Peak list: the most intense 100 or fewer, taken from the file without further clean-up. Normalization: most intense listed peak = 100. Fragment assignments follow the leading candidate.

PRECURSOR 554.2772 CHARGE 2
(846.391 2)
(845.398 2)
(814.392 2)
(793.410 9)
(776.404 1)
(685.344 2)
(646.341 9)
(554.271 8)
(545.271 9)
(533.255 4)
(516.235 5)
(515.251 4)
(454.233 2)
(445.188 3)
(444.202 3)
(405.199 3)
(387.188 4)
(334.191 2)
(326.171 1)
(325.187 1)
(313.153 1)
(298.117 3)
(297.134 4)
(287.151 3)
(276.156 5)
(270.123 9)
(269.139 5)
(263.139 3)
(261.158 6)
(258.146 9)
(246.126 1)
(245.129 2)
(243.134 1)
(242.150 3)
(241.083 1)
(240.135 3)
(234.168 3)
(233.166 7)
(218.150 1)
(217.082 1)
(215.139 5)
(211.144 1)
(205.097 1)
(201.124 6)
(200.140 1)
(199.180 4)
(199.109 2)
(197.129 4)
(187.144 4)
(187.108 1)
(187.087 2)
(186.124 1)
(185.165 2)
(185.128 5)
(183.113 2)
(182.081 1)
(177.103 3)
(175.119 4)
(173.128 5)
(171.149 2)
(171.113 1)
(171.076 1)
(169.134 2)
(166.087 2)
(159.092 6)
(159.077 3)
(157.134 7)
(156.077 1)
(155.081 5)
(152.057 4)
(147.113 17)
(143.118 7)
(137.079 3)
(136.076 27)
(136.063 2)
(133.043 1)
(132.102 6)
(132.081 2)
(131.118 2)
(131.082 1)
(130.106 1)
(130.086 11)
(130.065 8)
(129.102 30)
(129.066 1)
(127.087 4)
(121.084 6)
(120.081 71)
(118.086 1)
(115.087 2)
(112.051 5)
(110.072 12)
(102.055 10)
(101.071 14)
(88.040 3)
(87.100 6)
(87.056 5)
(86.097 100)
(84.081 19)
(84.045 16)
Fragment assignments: y1 147.113; y2 276.156; y3 405.199; y4 533.255; y5 646.341; y6 793.410; y1-H2O 129.102; y1-NH3 130.086; y2-H2O 258.146; y3-H2O 387.188; y4-H2O 515.251; y4-NH3 516.235; b2-H2O 297.134; b2-NH3 298.117; b3-H2O 444.202; b3-NH3 445.188; b5-H2O 685.344; b6-H2O 814.392; a1 101.071; a2 287.151; prec-H2O^2+ 545.271; internal-FL-CO 233.166; internal-LQ 242.150; internal-FL 261.158; immonium E-H2O 84.045; immonium K-NH3 84.081; immonium L/I 86.097; immonium E 102.055; immonium F 120.081; immonium W 159.092; immonium L/I iso1 87.100; immonium F iso1 121.084; y1-H2O iso1 130.106; internal-FL-CO iso1 234.168
Peptide call: QWFLQEEK - 99%
Elemental formula: C52H74N12O15
Error: +0.2 ppm
Share of listed intensity explained: 65%
Bonds covered: 6 of 7
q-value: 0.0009
Observed mass: 1106.540 Da

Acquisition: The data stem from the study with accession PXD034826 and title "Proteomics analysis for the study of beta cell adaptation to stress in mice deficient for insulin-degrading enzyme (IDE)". Sample species: Mus musculus. Conditions of this sample: strain: NOD; material: pancreatic islets. enzyme=trypsin. The mass spectrometer was timsTOF. Charge deconvolution was applied to those fragments whose charge was readable.